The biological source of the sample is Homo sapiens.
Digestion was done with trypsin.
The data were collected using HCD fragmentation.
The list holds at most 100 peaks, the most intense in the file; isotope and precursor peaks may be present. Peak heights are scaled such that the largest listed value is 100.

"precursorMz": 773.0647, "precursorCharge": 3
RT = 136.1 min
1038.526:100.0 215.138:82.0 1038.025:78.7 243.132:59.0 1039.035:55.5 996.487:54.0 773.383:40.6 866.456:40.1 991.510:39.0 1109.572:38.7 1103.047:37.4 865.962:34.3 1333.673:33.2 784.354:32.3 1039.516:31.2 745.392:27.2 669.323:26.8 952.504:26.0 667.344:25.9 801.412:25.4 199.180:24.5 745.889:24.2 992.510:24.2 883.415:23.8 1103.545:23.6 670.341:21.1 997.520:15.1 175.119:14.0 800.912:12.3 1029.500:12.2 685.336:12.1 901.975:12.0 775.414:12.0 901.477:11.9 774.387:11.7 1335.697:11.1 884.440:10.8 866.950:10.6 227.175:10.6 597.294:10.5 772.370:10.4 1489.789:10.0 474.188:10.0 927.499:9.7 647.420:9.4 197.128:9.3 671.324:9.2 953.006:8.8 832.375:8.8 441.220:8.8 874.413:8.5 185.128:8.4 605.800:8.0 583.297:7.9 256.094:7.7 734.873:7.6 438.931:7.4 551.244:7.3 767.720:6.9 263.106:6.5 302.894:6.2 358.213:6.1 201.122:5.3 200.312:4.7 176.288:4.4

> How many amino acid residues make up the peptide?
The peptide has 21 residues.

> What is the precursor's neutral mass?
It comes to 2316.172 Da, via (m/z − 1.00728) × 3.

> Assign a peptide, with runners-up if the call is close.
LEGDTALQGVSHIIVDEVHER (confidence 99%)

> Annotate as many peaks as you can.
175.119 y1, 441.220 y3, 669.323 y5, 784.354 y6, 883.415 y7, 996.487 y8, 1109.572 y9, 1333.673 y11, 667.344 y11^2+, 1489.789 y13, 745.392 y13^2+, 865.962 y15^2+, 901.477 y16^2+, 1038.025 y19^2+, 243.132 b2, 800.912 y14-NH3^2+, 1029.500 y19-NH3^2+, 215.138 a2, 185.128 internal AL, 199.180 internal II-CO, 227.175 internal II, 745.889 y13^2+ isotope, 866.456 y15^2+ isotope, 866.950 y15^2+ 2nd isotope, 901.975 y16^2+ isotope, 1038.526 y19^2+ isotope, 1039.035 y19^2+ 2nd isotope

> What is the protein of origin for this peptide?
Putative ATP-dependent RNA helicase DHX57 (DHX57, Q6P158), residues 653 to 673.

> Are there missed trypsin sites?
Zero missed sites.

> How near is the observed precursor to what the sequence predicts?
Calculation gives m/z 773.0643, hence an error of +0.6 ppm.